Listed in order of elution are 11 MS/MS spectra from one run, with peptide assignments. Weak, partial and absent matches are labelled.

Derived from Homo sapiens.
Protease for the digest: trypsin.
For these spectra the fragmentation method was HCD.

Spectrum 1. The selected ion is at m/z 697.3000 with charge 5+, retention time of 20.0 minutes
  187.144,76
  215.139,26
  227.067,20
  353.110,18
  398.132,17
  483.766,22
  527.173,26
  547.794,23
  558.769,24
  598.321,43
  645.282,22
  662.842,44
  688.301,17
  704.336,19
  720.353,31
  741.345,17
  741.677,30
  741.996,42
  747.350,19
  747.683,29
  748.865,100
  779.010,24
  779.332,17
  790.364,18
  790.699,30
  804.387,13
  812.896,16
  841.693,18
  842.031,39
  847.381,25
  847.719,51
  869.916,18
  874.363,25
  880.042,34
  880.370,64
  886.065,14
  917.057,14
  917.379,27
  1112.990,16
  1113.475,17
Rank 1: TLNGGSDAQDGNQPQHN(deam)GESNEDSKDNHEASTK, tentative; else TLNGGSDAQDGNQPQ(deam)HNGESNEDSKDNHEASTK, speculative
The fragments leave the site open.
Fragment ions, assuming the first: a2 (187.14), y24(3+) (880.37), y23(3+) (842.03), b2 (215.14), y16(2+) (874.36), y10(2+) (558.77), b7 (645.28), y20(2+) (1112.99)

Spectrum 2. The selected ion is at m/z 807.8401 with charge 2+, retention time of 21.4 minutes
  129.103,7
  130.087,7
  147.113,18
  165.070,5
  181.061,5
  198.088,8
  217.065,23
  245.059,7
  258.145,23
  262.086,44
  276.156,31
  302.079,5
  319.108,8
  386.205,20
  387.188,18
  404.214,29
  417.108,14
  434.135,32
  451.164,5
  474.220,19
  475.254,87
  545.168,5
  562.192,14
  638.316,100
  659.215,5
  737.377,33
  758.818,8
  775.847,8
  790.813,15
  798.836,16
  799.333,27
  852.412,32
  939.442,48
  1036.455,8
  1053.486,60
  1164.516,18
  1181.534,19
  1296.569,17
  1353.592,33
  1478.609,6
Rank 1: M(ox)NGDQNSDVYAQEK, firm
Calculated monoisotopic mass: 1613.6628 Da; Precursor error: +1.8 ppm; Cleavages seen: 12 of 13
Fragment ions: y5 (638.32), y4 (475.25), y9 (1053.49), y8 (939.44), b2 (262.09), y12 (1353.59), y6 (737.38), b4 (434.14), y7 (852.41), y2 (276.16), y3 (404.21), precursor-NH3(2+) (799.33), y2-H2O (258.15), y3-H2O (386.21), y10 (1181.53), y10-NH3 (1164.52), y3-NH3 (387.19), y1 (147.11), y11 (1296.57), precursor-H2O(2+) (798.84), b5 (562.19), b4-NH3 (417.11), y9-NH3 (1036.46), b3 (319.11), b2-CH4SO (198.09), b2-NH3 (245.06), y1-NH3 (130.09), y1-H2O (129.10), b5-NH3 (545.17), b3-NH3 (302.08), b6-NH3 (659.22)

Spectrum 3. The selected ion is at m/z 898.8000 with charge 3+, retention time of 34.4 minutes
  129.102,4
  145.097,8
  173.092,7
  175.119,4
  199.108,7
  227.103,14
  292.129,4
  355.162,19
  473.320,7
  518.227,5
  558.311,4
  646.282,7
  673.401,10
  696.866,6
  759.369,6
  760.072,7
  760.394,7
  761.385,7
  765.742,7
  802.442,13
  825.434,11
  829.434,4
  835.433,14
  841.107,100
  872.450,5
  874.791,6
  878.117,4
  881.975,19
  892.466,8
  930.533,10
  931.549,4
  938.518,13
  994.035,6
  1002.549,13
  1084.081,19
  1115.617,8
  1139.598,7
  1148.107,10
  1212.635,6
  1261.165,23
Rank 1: ATPEQYQILKENYGQKEAEKVAR as its M+1 isotope, good
Calculated monoisotopic mass: 2692.3820 Da; Cleavages seen: 17 of 22
Fragment ions: y21(3+) (841.11), y21(2+) (1261.17), y18(2+) (1084.08), int PEQ (355.16), y15(2+) (881.98), int PE (227.10), y16(2+) (938.52), y7 (802.44), y17(2+) (1002.55), y14(2+) (825.43), y8 (930.53), y6 (673.40), y19(2+) (1148.11), y10 (1115.62), precursor-H2O(3+) (892.47), a2 (145.10), int PEQYQ (646.28), int TP (199.11), y4 (473.32), y19-NH3(2+) (1139.60), b2 (173.09), y13(2+) (761.39), y17-NH3(2+) (994.04), y12(2+) (696.87), int PEQYQI (759.37), y20(2+) (1212.64), y22(3+) (874.79), int PEQY (518.23), y1 (175.12), int QY (292.13), y10(2+) (558.31)

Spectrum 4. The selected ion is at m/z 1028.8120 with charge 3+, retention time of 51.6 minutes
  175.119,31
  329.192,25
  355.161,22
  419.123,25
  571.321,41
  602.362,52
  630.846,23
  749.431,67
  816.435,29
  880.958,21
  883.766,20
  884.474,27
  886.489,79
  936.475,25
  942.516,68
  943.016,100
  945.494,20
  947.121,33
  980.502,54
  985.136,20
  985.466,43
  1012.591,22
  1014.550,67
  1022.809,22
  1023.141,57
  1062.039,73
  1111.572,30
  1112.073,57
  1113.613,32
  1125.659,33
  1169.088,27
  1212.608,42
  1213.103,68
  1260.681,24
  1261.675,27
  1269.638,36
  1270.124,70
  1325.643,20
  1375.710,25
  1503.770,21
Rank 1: MN(deam)GDQNSDVYAQEKQDFVQHFSQIVR, firm
Calculated monoisotopic mass: 3083.4043 Da; Precursor error: +3.2 ppm; Cleavages seen: 17 of 25
Fragment ions: y7 (886.49), y17(2+) (1062.04), y20(2+) isotope (1213.10), y6 (749.43), y8 (1014.55), y18(2+) isotope (1112.07), precursor-NH3(3+) (1023.14), y16(2+) (980.50), y5 (602.36), y20(2+) (1212.61), y9 (1113.61), y1 (175.12), y18(2+) (1111.57), y13(2+) (816.44), y19(2+) (1169.09), y10 isotope (1261.68), y11 (1375.71), b4 (419.12), y15-NH3(2+) (936.48), y10 (1260.68), y10(2+) (630.85), precursor-H2O(3+) (1022.81), y12 (1503.77), y14(2+) (880.96)

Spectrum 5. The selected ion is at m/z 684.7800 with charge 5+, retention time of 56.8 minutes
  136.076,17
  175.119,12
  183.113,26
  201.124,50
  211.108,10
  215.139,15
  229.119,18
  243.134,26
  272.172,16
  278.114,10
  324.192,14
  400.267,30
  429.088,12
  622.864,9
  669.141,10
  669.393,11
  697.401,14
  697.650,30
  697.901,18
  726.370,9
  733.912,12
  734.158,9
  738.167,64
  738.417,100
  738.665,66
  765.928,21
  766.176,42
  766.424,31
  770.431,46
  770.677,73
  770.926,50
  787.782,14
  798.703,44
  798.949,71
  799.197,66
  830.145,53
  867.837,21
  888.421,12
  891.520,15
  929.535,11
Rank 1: EVLEYNAIGGKYNRGLTVVVAFRELVEPRK, good
Calculated monoisotopic mass: 3418.8725 Da; Precursor error: -2.6 ppm; Cleavages seen: 8 of 29
Fragment ions: y22(3+) (830.15), a2 (201.12), y3 (400.27), y23(3+) (867.84), b2 (229.12), imm. Y (136.08), y24(3+) (891.52), b3-H2O (324.19), y25(3+) (929.54), b2-H2O (211.11), y10(2+) (622.86), b13(2+) (726.37)

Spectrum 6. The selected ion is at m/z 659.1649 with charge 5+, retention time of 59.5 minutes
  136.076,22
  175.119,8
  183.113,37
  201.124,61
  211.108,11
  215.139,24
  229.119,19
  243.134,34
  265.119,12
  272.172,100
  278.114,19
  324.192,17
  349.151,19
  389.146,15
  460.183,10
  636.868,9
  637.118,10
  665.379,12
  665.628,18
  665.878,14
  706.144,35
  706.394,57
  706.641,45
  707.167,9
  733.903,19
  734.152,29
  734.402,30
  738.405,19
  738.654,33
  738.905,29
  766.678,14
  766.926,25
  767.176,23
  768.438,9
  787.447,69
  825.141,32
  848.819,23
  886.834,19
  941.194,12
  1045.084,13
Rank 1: EVLEYNAIGGKYNRGLTVVVAFRELVEPR, good
Calculated monoisotopic mass: 3290.7775 Da; Precursor error: +3.2 ppm; Cleavages seen: 9 of 28
Fragment ions: y2 (272.17), y21(3+) (787.45), a2 (201.12), y22(3+) (825.14), y23(3+) (848.82), imm. Y (136.08), y24(3+) (886.83), b2 (229.12), int YNA (349.15), b3-H2O (324.19), y25(3+) (941.19), b2-H2O (211.11), y20(3+) (768.44), y1 (175.12)

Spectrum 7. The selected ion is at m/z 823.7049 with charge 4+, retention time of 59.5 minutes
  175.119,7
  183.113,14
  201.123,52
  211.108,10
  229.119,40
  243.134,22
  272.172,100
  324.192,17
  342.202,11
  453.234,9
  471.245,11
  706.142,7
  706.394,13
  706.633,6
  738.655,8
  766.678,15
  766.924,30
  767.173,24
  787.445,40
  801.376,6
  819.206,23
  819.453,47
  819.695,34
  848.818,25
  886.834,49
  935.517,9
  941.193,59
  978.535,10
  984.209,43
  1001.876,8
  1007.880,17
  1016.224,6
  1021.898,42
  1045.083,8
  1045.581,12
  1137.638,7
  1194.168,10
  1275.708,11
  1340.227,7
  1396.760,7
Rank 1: EVLEYNAIGGKYNRGLTVVVAFRELVEPR, good
Calculated monoisotopic mass: 3290.7775 Da; Precursor error: +3.9 ppm; Cleavages seen: 12 of 28
Fragment ions: y2 (272.17), y25(3+) (941.19), a2 (201.12), y24(3+) (886.83), precursor-NH3(4+) (819.45), y26(3+) (984.21), y27(3+) (1021.90), y21(3+) (787.45), b2 (229.12), y27(4+) isotope (766.92), y23(3+) (848.82), y27(4+) 2nd isotope (767.17), precursor-H2O(4+) (819.21), int LE (243.13), b3-H2O (324.19), y27(4+) (766.68), y8 (1045.58), b4 (471.25), b23(2+) (1275.71), b3 (342.20), b2-H2O (211.11), b4-H2O (453.23), b24(2+) (1340.23), y1 (175.12), b25(2+) (1396.76), b7-H2O (801.38)

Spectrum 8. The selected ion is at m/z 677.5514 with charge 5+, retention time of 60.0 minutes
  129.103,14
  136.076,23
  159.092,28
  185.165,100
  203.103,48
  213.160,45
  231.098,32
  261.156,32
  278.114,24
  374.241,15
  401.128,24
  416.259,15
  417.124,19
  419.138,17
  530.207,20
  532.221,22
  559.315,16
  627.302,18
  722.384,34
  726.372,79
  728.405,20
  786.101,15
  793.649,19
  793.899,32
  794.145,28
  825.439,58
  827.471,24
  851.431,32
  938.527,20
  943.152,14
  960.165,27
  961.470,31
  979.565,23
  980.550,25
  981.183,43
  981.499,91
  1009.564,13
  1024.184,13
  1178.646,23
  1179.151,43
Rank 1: VLTEDEM(ox)GHPEIGDAIARLKEVLEYNAIGGK, good
Calculated monoisotopic mass: 3382.7079 Da; Precursor error: +3.8 ppm; Cleavages seen: 9 of 30
Fragment ions: a2 (185.17), b2 (213.16), y22(2+) isotope (1179.15), y7 (722.38), y8 (851.43), y3 (261.16), y18(2+) (980.55), imm. Y (136.08), y22(2+) (1178.65), y6 (559.32), y4 (374.24), y22(3+) (786.10), y1-H2O (129.10), y28(3+) (1024.18)

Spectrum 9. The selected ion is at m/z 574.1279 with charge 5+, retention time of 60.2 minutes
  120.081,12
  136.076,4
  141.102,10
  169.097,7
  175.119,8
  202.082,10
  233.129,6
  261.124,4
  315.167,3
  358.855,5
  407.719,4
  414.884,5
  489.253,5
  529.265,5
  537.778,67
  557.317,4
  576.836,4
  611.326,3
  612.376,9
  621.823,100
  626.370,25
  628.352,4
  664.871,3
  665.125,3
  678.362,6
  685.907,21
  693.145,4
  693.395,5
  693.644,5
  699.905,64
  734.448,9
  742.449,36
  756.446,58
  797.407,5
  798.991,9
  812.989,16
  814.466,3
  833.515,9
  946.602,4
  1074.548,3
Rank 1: PLSRWLRSVGVFLLPAPYWAPRER, good
Calculated monoisotopic mass: 2865.5919 Da; Precursor error: +3.9 ppm; Cleavages seen: 11 of 23
Fragment ions: y10(2+) (621.82), y8(2+) (537.78), b12(2+) (699.91), b13(2+) (756.45), b11(2+) (626.37), b14(2+) (812.99), imm. F (120.08), int PA-CO (141.10), int RWLR (612.38), y1 (175.12), int PA (169.10), int PY-CO (233.13), y11(2+) (678.36), y10(3+) (414.88), y6-NH3 (797.41), y8-NH3(2+) (529.27), y7(2+) (489.25), y8(3+) (358.86), b10(2+) (576.84), y6(2+) (407.72), y4 (557.32), int PY (261.12), y5 (628.35), imm. Y (136.08), y5-NH3 (611.33), y8 (1074.55)

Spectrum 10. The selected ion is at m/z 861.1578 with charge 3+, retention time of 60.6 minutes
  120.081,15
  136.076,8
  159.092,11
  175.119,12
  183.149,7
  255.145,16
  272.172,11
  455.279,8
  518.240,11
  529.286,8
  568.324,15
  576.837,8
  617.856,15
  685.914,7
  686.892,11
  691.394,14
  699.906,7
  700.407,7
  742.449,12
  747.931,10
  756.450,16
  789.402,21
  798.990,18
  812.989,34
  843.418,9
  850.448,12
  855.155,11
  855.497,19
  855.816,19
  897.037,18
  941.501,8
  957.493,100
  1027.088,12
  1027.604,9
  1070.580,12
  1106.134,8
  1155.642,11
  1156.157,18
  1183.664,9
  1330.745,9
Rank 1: PLSRWLRSVGVFLLPAPYWAPR, good
Calculated monoisotopic mass: 2580.4482 Da; Precursor error: +1.3 ppm; Cleavages seen: 10 of 21
Fragment ions: y8 (957.49), b14(2+) (812.99), y6 (789.40), precursor-NH3(3+) (855.50), b16(2+) (897.04), y2-NH3 (255.15), b13(2+) (756.45), imm. F (120.08), b10-NH3(2+) (568.32), b11-NH3(2+) (617.86), b12-NH3(2+) (691.39), y9 (1070.58), y1 (175.12), b18(2+) (1027.09), imm. W (159.09), b20(2+) (1155.64), precursor-H2O(3+) (855.16), y2 (272.17), int APYW (518.24), b13-NH3(2+) (747.93), y7-NH3 (843.42), y10 (1183.66), y11 (1330.75), imm. Y (136.08), y4 (529.29), b7(2+) (455.28), b10(2+) (576.84), b12(2+) isotope (700.41), a2 (183.15), b12(2+) (699.91)

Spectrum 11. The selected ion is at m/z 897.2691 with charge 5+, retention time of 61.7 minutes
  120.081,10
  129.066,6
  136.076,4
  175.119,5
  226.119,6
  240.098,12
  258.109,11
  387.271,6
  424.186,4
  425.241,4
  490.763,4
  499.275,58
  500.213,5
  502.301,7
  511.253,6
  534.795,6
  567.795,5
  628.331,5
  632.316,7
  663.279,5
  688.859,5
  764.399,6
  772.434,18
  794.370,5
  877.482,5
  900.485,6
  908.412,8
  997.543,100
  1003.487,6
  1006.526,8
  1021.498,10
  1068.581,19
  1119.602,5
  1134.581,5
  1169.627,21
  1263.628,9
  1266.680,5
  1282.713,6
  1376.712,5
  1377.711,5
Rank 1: EQPYYLNLIELFLQSSYQTEIGQTLDLLTAPQGNVDLVR, good
Calculated monoisotopic mass: 4481.3006 Da; Precursor error: +1.9 ppm; Cleavages seen: 16 of 38
Fragment ions: y9 (997.54), y9(2+) (499.28), y11 (1169.63), y10 (1068.58), y7 (772.43), b2-H2O (240.10), b2 (258.11), b8 (1021.50), imm. F (120.08), b10 (1263.63), b7 (908.41), y4 (502.30), y8 (900.49), b8-H2O (1003.49), int PYYLNL (764.40), y10(2+) (534.80), y3 (387.27), int QP (226.12), y12 (1282.71), b4-H2O (500.21), b9 (1134.58), b11 isotope (1377.71), b6 (794.37), b5-H2O (663.28), b11 (1376.71), y1 (175.12), imm. Y (136.08), int PYY (424.19), y9-NH3(2+) (490.76)